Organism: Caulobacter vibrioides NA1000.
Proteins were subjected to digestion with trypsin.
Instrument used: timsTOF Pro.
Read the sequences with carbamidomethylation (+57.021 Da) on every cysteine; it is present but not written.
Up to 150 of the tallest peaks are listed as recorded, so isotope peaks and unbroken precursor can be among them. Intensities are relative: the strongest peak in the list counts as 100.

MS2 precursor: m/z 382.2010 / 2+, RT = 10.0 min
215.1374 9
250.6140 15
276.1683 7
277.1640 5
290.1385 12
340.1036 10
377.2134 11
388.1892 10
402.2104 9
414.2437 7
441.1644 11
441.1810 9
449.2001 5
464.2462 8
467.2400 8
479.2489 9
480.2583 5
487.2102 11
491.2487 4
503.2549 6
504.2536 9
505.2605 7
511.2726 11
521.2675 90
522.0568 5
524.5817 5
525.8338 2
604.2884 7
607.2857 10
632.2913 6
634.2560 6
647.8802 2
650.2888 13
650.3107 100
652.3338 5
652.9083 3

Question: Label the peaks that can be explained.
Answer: y2 +TR 276.17, y3 +T 377.21, y4 +S 464.25, y5 +G 521.27, y6 +E 650.31, y5-H2O 503.25, a2 215.14

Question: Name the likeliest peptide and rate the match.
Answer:
1. LEGSTTR [almost certain]

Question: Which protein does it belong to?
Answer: Conserved hypothetical membrane protein (CCNA_00707, A0A0H3C6E7), residues 293 to 299.

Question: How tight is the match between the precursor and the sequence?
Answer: The computed m/z is 382.2009; the error is therefore +0.3 ppm.